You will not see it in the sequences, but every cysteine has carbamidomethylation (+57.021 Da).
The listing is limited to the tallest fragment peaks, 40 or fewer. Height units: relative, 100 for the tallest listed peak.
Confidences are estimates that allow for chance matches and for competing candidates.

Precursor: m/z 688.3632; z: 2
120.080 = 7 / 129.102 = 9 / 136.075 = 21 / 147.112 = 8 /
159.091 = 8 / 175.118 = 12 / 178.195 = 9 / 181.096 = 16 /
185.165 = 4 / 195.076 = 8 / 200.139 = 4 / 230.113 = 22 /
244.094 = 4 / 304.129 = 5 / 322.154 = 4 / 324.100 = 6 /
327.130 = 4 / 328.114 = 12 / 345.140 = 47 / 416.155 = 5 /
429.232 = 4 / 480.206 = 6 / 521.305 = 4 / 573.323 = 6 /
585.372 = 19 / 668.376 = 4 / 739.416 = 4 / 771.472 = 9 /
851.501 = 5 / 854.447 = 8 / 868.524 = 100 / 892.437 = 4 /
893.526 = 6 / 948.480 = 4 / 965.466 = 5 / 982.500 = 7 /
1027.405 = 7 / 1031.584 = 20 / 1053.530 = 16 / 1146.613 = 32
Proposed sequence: TQDYPSVPTLVR
Confidence: very high
Mods: none; Molecular formula: C61H98N16O20; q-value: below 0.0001; Protein: Integrin beta-4 (ITGB4, P16144); Residues: 301-312; Protein's organism: Homo sapiens; Measured neutral mass: 1374.712 Da
Ion assignments: 136.075: immonium Y | 175.118: y1 | 230.113: b2 | 244.094: int(QD) | 327.130: b3-H2O | 328.114: b3-NH3 | 345.140: b3 | 585.372: y5 | 771.472: y7 | 851.501: y8-NH3 | 868.524: y8 | 1031.584: y9 | 1146.613: y10

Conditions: The sample is from Homo sapiens. The proteins were cleaved with trypsin. Instrument of acquisition: Orbitrap Fusion Lumos.